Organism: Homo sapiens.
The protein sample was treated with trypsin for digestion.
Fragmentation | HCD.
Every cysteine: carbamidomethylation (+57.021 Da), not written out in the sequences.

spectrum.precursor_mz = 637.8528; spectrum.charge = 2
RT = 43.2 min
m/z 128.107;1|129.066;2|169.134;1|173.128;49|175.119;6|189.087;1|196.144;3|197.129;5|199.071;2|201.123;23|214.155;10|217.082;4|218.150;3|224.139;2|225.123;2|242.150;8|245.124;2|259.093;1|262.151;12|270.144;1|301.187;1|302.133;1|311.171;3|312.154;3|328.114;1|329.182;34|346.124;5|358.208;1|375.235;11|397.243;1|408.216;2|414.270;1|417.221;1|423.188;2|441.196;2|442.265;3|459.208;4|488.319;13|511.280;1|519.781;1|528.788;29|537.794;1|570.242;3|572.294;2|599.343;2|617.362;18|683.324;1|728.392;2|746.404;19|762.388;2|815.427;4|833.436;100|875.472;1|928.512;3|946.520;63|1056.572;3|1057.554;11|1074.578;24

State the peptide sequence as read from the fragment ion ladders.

Precursor m/z = 637.8528, charge = 2+, neutral mass = 1273.691 Da.

The y ions, taken from the C-terminus, build up from water plus a proton (19.018):
y1 175.119: +156.101 = R
y2 262.151: +87.032 = S
y3 375.235: +113.084 = L/I
y4 488.319: +113.084 = L/I
y5 617.362: +129.043 = E
y6 746.404: +129.042 = E
y7 833.436: +87.032 = S
y8 946.520: +113.084 = L/I
y9 1074.578: +128.058 = Q
Between the last y ion and the whole peptide (MH+): 200.12 = perhaps L/I + S, or T + V (order unknown)

Take a proton (1.007) as the start and read the b series from the N-terminus:
b2 201.123: +200.116 = perhaps L/I + S, or T + V (order unknown)
b3 329.182: +128.059 = Q
b4 442.265: +113.083 = L/I

Result: <200.116>QLSEELLSR, incomplete where a mass is shown. Leu and Ile weigh the same, so both are written L.

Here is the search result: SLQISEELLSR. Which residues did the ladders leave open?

200.116 = SL (calculated 200.116)
The whole peptide comes to 1273.688 Da, against 1273.691 measured.

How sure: 0.99
Annotation: 175.119 = y1+, 262.151 = y2+, 375.235 = y3+, 488.319 = y4+, 617.362 = y5+, 746.404 = y6+, 833.436 = y7+, 417.221 = y7++, 946.520 = y8+, 1074.578 = y9+, 537.794 = y9++, 201.123 = b2+, 329.182 = b3+, 442.265 = b4+, 245.124 = y2-NH3+, 358.208 = y3-NH3+, 728.392 = y6-H2O+, 815.427 = y7-H2O+, 408.216 = y7-H2O++, 928.512 = y8-H2O+, 1056.572 = y9-H2O+, 1057.554 = y9-NH3+, 528.788 = y9-H2O++, 311.171 = b3-H2O+, 312.154 = b3-NH3+, 173.128 = a2+, 301.187 = a3+, 414.270 = a4+, 189.087 = internal SE-CO, 199.071 = internal SE-H2O, 214.155 = internal LQ-CO, 217.082 = internal SE, 242.150 = internal LQ, 259.093 = internal EE, 328.114 = internal SEE-H2O, 346.124 = internal SEE, 459.208 = internal ISEE